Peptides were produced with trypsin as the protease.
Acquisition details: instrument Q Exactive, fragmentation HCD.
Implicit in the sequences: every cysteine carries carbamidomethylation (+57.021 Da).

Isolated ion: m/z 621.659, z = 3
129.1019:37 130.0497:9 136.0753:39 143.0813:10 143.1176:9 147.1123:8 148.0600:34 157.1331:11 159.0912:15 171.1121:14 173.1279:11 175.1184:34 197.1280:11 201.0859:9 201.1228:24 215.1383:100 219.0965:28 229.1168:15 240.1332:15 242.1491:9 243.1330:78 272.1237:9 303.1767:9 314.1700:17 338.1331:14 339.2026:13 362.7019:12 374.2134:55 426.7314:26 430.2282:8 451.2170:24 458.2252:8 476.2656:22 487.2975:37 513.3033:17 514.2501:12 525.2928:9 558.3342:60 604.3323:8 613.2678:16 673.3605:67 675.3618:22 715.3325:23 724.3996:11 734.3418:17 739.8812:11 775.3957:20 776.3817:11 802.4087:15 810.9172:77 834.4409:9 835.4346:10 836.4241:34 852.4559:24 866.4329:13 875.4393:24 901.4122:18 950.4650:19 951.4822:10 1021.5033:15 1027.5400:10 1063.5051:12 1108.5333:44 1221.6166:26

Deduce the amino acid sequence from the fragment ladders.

The precursor is at m/z 621.659, its charge is 3+, and its neutral mass is 1861.955 Da.

y-ion series, C-terminus onward, starting at 19.018 (water plus a proton):
y1 175.1184: +156.1006 = R
y2 303.1767: +128.0583 = Q
y3 374.2134: +71.0367 = A
y4 487.2975: +113.0841 = L/I
y5 558.3342: +71.0367 = A
y6 673.3605: +115.0263 = D
y7 836.4241: +163.0636 = Y
y8 950.4650: +114.0409 = N
y9 1021.5033: +71.0383 = A
y10 1108.5333: +87.0300 = S
y11 1221.6166: +113.0833 = L/I
From the last y ion up to MH+: 641.35 = an unread stretch

Take a proton (1.007) as the start and read the b series from the N-terminus:
b2 243.1330: +242.1257 = a gap that could be E + L/I, or K + N
b3 314.1700: +71.0370 = A
b5 514.2501: +200.0801 = a gap that could be A + E
b? 1027.5400: +513.2899 = an unread stretch

Across the two ladders, b 514.2501 to the complement of y 1221.6166: 128.10 = K

These singly charged ions give only part of the sequence: [242.1257]A[200.0801]KLSANYDALAQR. Leu and Ile weigh the same, so both are written L.

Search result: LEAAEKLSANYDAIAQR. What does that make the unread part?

LE weighs 242.127, for the gap of 242.1257.
AE weighs 200.080, for the gap of 200.0801.
Its calculated mass is 1861.953 Da, and the precursor gives 1861.955.

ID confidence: 99%
Ion assignments: Y immonium at 136.0753, internal-AA at 143.0813, internal-LS-CO at 173.1279, y1+ at 175.1184, internal-EA at 201.0859, internal-LS at 201.1228, a2+ at 215.1383, b2+ at 243.1330, internal-EAA at 272.1237, y2+ at 303.1767, b3+ at 314.1700, y3+ at 374.2134, y4+ at 487.2975, b5+ at 514.2501, y5+ at 558.3342, y6+ at 673.3605, y12++ at 675.3618, y13++ at 739.8812, y14++ at 775.3957, y15-NH3++ at 802.4087, y15++ at 810.9172, y7+ at 836.4241, y16-H2O++ at 866.4329, y16++ at 875.4393, y8+ at 950.4650, y9+ at 1021.5033, b10+ at 1027.5400, y10+ at 1108.5333, y11+ at 1221.6166